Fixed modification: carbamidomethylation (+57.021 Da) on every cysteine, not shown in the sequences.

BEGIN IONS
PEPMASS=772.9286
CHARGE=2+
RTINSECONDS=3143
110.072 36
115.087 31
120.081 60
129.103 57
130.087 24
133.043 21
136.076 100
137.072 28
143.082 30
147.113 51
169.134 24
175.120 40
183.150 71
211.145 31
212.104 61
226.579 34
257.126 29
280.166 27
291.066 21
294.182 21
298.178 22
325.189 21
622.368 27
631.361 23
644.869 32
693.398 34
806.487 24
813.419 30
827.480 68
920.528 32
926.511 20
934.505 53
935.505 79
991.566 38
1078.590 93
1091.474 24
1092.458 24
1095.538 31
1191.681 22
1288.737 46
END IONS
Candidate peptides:
  AANPLSANLAFNTIK, 0.99
Formula: C69H113N19O21
Share of listed intensity explained: 45%
Cleavages seen: 10 of 14
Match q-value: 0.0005
Source protein: Dicarboxylate transporter 1, chloroplastic (DIT1, Q9LXV3)
Protein positions: 280-294
Species: Arabidopsis thaliana
Peptide ends: one end was not made by the enzyme
Labelled peaks: 1078.590: y10+, 120.081: Imm-F, 129.103: y1-H2O+, 147.113: y1+, 1288.737: y12+, 991.566: y9+, 693.398: y6+, 644.869: y12++, 920.528: y8+, 115.087: a2+, 143.082: b2+, 257.126: b3+, 280.166: PLS-H2O internal, 622.368: y5+, 806.487: y7+, 130.087: y1-NH3+, 1191.681: y11+, 298.178: PLS internal, 325.189: NPL internal

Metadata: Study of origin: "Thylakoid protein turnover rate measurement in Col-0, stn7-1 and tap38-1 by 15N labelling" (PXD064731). organism=Arabidopsis thaliana. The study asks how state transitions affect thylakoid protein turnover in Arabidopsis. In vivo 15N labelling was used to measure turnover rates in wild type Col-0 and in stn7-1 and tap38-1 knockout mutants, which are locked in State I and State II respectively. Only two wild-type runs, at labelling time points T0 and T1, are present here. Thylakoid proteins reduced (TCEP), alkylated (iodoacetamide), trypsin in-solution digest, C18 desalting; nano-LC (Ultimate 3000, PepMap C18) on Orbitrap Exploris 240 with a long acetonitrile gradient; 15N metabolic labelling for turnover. Protein digestion was performed with trypsin. MS2 spectra: HCD, acquired on Orbitrap Exploris 240.